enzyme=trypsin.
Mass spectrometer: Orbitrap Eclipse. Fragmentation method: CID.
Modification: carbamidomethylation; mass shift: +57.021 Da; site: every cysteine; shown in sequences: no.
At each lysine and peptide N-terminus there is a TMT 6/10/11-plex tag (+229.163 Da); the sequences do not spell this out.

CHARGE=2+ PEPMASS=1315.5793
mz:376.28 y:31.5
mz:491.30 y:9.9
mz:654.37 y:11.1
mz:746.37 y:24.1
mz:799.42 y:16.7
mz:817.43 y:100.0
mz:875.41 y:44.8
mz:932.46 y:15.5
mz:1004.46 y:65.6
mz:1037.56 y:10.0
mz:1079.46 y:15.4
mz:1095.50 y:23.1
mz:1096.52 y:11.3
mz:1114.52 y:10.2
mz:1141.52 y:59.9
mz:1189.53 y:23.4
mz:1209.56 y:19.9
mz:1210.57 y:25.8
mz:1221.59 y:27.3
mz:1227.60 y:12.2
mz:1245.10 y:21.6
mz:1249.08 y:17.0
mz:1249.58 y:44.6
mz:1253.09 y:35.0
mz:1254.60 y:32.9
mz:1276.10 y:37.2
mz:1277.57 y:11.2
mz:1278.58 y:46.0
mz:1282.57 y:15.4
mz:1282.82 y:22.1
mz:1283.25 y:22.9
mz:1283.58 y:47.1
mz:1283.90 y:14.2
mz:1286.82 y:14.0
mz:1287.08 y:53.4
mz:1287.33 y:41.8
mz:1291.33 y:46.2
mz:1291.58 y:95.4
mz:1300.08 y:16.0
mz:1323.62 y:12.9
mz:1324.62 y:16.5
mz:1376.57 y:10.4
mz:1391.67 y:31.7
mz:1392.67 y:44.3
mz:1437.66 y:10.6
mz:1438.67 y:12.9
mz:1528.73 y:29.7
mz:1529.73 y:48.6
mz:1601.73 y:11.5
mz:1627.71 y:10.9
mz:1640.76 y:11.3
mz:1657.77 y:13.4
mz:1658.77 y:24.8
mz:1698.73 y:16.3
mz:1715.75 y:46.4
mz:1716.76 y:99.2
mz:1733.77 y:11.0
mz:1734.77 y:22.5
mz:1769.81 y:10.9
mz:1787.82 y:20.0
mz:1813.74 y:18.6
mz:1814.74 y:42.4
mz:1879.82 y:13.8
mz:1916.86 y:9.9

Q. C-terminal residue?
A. K (lysine).

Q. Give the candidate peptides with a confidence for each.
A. NICEEEHLS[Phospho]NYDYYDK
Conf.: 99%
Alternatives: none in contention

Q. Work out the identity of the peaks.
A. y1 (376.28); y2 (491.30); y3 (654.37); b4 (746.37); y4-H2O (799.42); y4 (817.43); b5 (875.41); y5 (932.46); b6 (1004.46); b7 (1141.52); y7 (1209.56); y7 isotope (1210.57); b8 (1254.60); y8-H3PO4 (1278.58); b9-H3PO4 (1323.62); b9-H3PO4 isotope (1324.62); y8 (1376.57); y9-H3PO4 (1391.67); y9-H3PO4 isotope (1392.67); b10-H3PO4 (1437.66); b10-H3PO4 isotope (1438.67); y10-H3PO4 (1528.73); y10-H3PO4 isotope (1529.73); y11-H3PO4 (1657.77); y11-H3PO4 isotope (1658.77); b12-H3PO4 (1715.75); b12 (1813.74)